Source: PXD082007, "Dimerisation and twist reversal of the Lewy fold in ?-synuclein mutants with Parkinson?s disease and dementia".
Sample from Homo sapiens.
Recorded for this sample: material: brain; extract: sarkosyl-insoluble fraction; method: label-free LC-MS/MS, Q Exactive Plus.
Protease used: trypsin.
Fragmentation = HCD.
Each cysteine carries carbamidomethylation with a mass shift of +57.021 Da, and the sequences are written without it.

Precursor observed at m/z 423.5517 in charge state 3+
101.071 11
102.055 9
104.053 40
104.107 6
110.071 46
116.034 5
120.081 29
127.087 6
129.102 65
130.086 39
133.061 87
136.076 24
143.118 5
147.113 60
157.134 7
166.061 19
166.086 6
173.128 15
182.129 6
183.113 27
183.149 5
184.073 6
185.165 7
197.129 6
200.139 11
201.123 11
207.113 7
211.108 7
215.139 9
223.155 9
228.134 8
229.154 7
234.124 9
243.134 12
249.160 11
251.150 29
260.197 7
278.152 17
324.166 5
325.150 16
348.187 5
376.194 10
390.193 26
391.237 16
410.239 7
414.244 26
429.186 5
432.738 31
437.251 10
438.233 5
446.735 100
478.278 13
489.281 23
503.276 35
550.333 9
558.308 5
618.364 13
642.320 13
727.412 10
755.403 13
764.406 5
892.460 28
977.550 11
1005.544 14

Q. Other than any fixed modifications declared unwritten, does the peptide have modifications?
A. Negative.

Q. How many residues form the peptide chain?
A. 10 residues.

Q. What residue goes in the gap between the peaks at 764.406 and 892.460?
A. Delta = 128.054; match: glutamine (Q) (residue mass 128.059).

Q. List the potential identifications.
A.
#1 IHDLREQLMN [98%]

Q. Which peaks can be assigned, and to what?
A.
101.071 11 immonium Q
102.055 9 immonium E
104.053 40 immonium M
104.107 6 ?
110.071 46 immonium H
116.034 5 y_1-NH3
120.081 29 ?
127.087 6 ?
129.102 65 ?
130.086 39 ?
133.061 87 y_1
136.076 24 ?
143.118 5 ?
147.113 60 ?
157.134 7 ?
166.061 19 ?
166.086 6 ?
173.128 15 ?
182.129 6 ?
183.113 27 ?
183.149 5 ?
184.073 6 ?
185.165 7 ?
197.129 6 ?
200.139 11 ?
201.123 11 ?
207.113 7 ?
211.108 7 ?
215.139 9 ?
223.155 9 a_2
228.134 8 ?
229.154 7 ?
234.124 9 ?
243.134 12 ?
249.160 11 ?
251.150 29 b_2
260.197 7 ?
278.152 17 ?
324.166 5 ?
325.150 16 ?
348.187 5 ?
376.194 10 ?
390.193 26 ?
391.237 16 ?
410.239 7 ?
414.244 26 ?
429.186 5 ?
432.738 31 ?
437.251 10 ?
438.233 5 ?
446.735 100 b_7^2+
478.278 13 ?
489.281 23 ?
503.276 35 b_8^2+
550.333 9 ?
558.308 5 ?
618.364 13 ?
642.320 13 ?
727.412 10 ?
755.403 13 ?
764.406 5 b_6
892.460 28 b_7
977.550 11 a_8
1005.544 14 b_8

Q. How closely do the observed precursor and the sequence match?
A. Calculated m/z 423.5520 implies an error of -0.8 ppm.

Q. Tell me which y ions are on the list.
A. y1.